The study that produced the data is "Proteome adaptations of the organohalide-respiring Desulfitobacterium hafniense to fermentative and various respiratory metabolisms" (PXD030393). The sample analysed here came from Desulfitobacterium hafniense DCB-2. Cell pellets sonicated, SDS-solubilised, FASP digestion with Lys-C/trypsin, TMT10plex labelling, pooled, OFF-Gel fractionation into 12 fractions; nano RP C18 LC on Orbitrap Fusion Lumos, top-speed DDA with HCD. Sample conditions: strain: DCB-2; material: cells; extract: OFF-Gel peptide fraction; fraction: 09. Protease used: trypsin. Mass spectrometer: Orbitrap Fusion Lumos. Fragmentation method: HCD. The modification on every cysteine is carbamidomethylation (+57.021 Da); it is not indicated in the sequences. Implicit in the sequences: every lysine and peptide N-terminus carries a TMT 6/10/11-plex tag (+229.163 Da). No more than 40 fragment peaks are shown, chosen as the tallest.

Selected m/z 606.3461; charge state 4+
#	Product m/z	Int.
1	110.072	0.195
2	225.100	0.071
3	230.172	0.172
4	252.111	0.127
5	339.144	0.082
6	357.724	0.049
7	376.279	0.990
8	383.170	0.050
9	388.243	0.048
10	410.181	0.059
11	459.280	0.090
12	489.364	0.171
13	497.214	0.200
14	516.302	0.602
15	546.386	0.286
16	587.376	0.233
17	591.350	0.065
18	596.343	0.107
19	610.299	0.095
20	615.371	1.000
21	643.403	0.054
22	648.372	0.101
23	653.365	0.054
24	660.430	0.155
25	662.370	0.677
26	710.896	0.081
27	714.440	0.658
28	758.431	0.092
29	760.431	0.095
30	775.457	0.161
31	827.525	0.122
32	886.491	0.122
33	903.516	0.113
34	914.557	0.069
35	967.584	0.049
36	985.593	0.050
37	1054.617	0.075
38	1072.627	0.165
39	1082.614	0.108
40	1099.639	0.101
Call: ASAGVVISASHNPVQDNGIK, probability 99%
Calculated mass: 2421.3382 Da; Precursor error: +7.1 ppm; Share of listed intensity explained: 93%; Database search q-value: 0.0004; Organism: Desulfitobacterium hafniense; Precursor neutral mass: 2421.355 Da; Order taken from the database: A1-S2, H11-N12
Peaks accounted for:
mz,ion
110.072,imm H
225.100,internal SH
230.172,intact tag
252.111,internal HN
339.144,internal SHN
376.279,y1
383.170,internal SASH
388.243,b2
410.181,internal ASHN
459.280,b3
489.364,y2
516.302,b4
546.386,y3
587.376,a5
596.343,b11-H2O++
615.371,b5
643.403,y4-NH3
653.365,b12-H2O++
660.430,y4
662.370,b12++
710.896,b13++
714.440,b6
758.431,y5-NH3
760.431,b14++
775.457,y5
827.525,b7
886.491,y6-NH3
903.516,y6
914.557,b8
967.584,b9-H2O
985.593,b9
1054.617,b10-H2O
1072.627,b10
1082.614,y8-NH3
1099.639,y8